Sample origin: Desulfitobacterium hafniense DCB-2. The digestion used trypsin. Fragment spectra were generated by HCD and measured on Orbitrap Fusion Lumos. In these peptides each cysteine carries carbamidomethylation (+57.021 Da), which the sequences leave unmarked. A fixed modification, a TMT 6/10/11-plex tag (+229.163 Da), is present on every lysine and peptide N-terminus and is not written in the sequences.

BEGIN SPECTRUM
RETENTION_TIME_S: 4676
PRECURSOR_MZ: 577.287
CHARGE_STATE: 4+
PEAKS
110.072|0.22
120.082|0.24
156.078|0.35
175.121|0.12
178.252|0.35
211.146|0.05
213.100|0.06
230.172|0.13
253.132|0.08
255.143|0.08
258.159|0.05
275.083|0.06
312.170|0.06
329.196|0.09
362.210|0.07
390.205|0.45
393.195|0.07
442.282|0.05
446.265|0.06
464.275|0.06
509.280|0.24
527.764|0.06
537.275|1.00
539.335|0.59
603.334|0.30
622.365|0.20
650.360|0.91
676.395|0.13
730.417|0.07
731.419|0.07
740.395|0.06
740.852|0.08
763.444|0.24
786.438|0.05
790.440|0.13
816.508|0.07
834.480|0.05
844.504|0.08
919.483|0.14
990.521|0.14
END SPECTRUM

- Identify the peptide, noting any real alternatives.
  * CFLIAGSNCAENHPIAM(+15.99)R (confident)

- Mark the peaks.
  - immonium H, 110.072
- immonium F, 120.082
- y1+, 175.121
- int(PI), 211.146
- tag ion, 230.172
- y2-CH4SO+, 258.159
- int(NC), 275.083
- y3-CH4SO+, 329.196
- a1+, 362.210
- b1+, 390.205
- y3+, 393.195
- y4-CH4SO+, 442.282
- a2+, 509.280
- y9++, 527.764
- b2+, 537.275
- y5-CH4SO+, 539.335
- y5+, 603.334
- a3+, 622.365
- b3+, 650.360
- y6-CH4SO+, 676.395
- y6+, 740.395
- b4+, 763.444
- y7-CH4SO+, 790.440
- b5+, 834.480
- y8-CH4SO+, 919.483
- y9-CH4SO+, 990.521